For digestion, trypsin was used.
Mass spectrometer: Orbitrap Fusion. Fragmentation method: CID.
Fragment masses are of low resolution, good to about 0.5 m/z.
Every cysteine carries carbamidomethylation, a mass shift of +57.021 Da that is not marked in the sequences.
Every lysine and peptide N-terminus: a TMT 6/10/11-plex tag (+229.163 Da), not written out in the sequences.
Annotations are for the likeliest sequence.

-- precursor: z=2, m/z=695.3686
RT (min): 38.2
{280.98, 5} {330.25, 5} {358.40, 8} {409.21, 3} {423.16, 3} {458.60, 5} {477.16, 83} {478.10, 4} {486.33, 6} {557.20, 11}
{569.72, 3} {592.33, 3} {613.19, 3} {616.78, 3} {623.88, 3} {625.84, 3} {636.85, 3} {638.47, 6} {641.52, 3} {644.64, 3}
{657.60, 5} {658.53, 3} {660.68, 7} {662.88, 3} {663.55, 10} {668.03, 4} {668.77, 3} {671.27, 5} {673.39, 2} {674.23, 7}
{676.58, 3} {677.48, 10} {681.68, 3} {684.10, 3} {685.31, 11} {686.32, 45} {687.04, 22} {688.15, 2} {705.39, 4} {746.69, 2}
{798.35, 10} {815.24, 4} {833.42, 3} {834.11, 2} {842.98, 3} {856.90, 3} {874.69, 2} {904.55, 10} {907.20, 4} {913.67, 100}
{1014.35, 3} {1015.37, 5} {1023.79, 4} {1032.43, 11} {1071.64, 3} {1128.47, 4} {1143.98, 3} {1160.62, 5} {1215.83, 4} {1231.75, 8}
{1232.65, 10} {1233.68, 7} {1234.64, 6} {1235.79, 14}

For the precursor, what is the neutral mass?
M = (m/z − 1.00728) × 2 = 1388.723 Da.

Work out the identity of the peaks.
y(5) = 477.16, y(6) = 592.33, y(7) = 705.39, y(8) = 833.42, y(9) = 904.55, y(10) = 1032.43, b(1) = 358.40, b(2) = 486.33, b(3) = 557.20, b(4) = 685.31, b(5) = 798.35, b(6) = 913.67, b(8) = 1071.64, b(9) = 1128.47, y(8)-H2O = 815.24, y(10)-H2O = 1014.35, y(10)-NH3 = 1015.37, a(1) = 330.25, precursor-H2O++ = 686.32, y(5) 13C = 478.10

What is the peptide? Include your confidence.
#1 QQAQIDSAGSR 0.99

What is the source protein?
Rhomboid family protein (PAPYR_897, A0ABQ8UV05), residues 8 to 18.

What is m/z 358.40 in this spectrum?
m/z 358.40 represents b(1), namely the first residue (Q), charge 1+.

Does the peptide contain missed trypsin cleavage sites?
No site was missed.

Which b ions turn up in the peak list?
b1, b2, b3, b4, b5, b6, b8 and b9.